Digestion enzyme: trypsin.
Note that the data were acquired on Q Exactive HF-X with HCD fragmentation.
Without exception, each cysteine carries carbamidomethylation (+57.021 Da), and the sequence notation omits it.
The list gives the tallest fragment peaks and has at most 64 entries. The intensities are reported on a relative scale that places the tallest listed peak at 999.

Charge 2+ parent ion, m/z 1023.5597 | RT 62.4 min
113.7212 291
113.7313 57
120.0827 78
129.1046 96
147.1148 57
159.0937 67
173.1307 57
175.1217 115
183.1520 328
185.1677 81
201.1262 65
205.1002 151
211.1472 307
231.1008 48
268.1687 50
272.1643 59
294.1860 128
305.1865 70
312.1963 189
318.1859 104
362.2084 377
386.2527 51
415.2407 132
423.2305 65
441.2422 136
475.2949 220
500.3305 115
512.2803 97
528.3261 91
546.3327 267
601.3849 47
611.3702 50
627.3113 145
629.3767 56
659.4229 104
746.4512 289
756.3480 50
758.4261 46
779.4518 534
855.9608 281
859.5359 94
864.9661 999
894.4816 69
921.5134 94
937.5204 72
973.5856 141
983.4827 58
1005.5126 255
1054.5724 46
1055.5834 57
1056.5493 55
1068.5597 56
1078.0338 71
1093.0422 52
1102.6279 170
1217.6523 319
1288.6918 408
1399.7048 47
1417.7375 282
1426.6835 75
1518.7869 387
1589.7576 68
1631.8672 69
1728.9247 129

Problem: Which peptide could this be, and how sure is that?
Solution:
  FGLPLTEADENLSLALGGTK	0.99

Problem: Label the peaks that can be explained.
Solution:
  120.0827 imm. F
  129.1046 y1-H2O
  147.1148 y1
  183.1520 int LP-CO
  205.1002 b2
  211.1472 int LP
  231.1008 int TE
  268.1687 int GLP
  294.1860 int PLT-H2O
  305.1865 y3
  312.1963 int PLT
  318.1859 b3
  362.2084 y4
  415.2407 b4
  441.2422 int PLTE
  475.2949 y5
  500.3305 a5
  512.2803 int PLTEA
  528.3261 b5
  546.3327 y6
  611.3702 b6-H2O
  627.3113 int PLTEAD
  629.3767 b6
  659.4229 y7
  746.4512 y8
  758.4261 b7
  855.9608 y17-H2O²⁺
  859.5359 y9
  864.9661 y17²⁺
  921.5134 y18²⁺
  973.5856 y10
  1102.6279 y11
  1217.6523 y12
  1288.6918 y13
  1417.7375 y14
  1518.7869 y15
  1631.8672 y16
  1728.9247 y17
Another precursor seems to contribute: TVAWYDNEMSYTAQLVR (2+), giving y1 175.1217, b2 201.1262, b3 272.1643, y8 937.5204, y9 1068.5597, y12 1426.6835, y13 1589.7576